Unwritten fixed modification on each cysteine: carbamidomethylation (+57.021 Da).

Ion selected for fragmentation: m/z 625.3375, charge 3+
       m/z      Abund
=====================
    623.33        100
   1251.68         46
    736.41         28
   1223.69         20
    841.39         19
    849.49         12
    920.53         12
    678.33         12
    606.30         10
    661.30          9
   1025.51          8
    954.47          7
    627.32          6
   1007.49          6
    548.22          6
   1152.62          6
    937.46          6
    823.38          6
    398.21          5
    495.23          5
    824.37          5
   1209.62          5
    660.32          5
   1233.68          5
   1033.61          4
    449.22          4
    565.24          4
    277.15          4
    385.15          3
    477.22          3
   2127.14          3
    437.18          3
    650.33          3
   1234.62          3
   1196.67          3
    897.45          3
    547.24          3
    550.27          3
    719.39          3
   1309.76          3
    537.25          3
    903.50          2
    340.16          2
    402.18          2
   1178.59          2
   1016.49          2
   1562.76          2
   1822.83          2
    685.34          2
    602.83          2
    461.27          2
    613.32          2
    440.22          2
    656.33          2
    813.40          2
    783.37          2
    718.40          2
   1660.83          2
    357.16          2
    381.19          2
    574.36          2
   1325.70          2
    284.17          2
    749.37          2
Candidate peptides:
1. QCLYLYLALLPQNHK | 0.99
Modified residues: only the fixed ones
Chemical formula: C87H136N22O22S
Calculated monoisotopic mass: 1872.9920 Da
Share of listed intensity explained: 79%
Protein's organism: Mus musculus
Precursor neutral mass: 1872.991 Da
Stretches of unproven order: Q1-L3, P11-Q12, H14-K15
Peak annotations:
  277.15 int. LY
  284.17 y2
  340.16 int. PQN
  381.19 y3-NH3
  385.15 b3-NH3
  398.21 y3
  402.18 b3
  437.18 int. CLY
  440.22 int. YLY
  461.27 int. LYLA
  477.22 int. PQNH
  537.25 a4
  547.24 b4-H2O
  548.22 b4-NH3
  565.24 b4
  606.30 y5-NH3
  623.33 y5
  650.33 a5
  660.32 b5-H2O
  661.30 b5-NH3
  678.33 b5
  719.39 y6-NH3
  736.41 y6
  813.40 a6
  823.38 b6-H2O
  824.37 b6-NH3
  841.39 b6
  849.49 y7
  903.50 y8-NH3
  920.53 y8
  954.47 b7
  1007.49 b8-H2O
  1025.51 b8
  1033.61 y9
  1196.67 y10
  1233.68 b10-H2O
  1251.68 b10
  1309.76 y11

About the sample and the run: Taxonomy: Mus musculus. Experimental condition: treatment: proximity-dependent biotinylation of Lima1 interactors; extract: anti-biotin antibody enrichment of biotinylated peptides. Digestion was done with trypsin. Data were collected on timsTOF Pro. Fragments with a clear isotope pattern were recalculated as singly charged ions.